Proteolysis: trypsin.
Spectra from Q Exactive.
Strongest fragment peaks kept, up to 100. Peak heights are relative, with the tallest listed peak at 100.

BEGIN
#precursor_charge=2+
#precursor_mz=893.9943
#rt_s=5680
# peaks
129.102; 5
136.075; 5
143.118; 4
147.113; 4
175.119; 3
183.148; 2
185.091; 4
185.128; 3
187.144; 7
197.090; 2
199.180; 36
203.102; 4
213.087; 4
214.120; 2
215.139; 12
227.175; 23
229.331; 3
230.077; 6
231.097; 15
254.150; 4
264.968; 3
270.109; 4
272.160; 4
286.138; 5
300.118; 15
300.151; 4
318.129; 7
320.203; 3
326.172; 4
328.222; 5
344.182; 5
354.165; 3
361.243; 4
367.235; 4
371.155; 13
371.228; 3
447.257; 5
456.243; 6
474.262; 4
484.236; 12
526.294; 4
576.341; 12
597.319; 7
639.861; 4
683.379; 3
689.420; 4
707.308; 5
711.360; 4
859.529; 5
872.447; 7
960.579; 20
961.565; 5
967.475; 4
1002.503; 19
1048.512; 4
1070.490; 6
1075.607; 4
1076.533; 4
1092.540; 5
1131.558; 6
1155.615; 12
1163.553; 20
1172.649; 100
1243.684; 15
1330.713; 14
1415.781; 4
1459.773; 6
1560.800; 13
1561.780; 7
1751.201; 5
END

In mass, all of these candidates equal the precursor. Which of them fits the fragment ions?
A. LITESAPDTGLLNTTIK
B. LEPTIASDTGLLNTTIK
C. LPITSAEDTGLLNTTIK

LITESAPDTGLLNTTIK, listed as A. b and y ions matched: 14 for A, 7 for B and 7 for C.

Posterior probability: 99%
Ion assignments: 129.102 [y_1-H2O], 147.113 [y_1], 185.091 [internal PD-CO], 187.144 [internal IT-CO], 199.180 [a_2], 203.102 [internal TT], 213.087 [internal PD], 215.139 [internal IT], 227.175 [b_2], 231.097 [internal TE], 254.150 [internal TGL-H2O], 272.160 [internal TGL], 300.118 [internal TES-H2O], 318.129 [internal TES], 326.172 [internal ITE-H2O], 328.222 [b_3], 344.182 [internal ITE], 361.243 [y_3], 371.155 [internal SAPD], 484.236 [internal PDTGL], 526.294 [b_5-H2O], 576.341 [y_5], 597.319 [b_6-H2O], 689.420 [y_6], 859.529 [y_8], 960.579 [y_9], 967.475 [b_10-H2O], 1075.607 [y_10], 1155.615 [y_11-NH3], 1172.649 [y_11], 1243.684 [y_12], 1330.713 [y_13], 1459.773 [y_14], 1560.800 [y_15]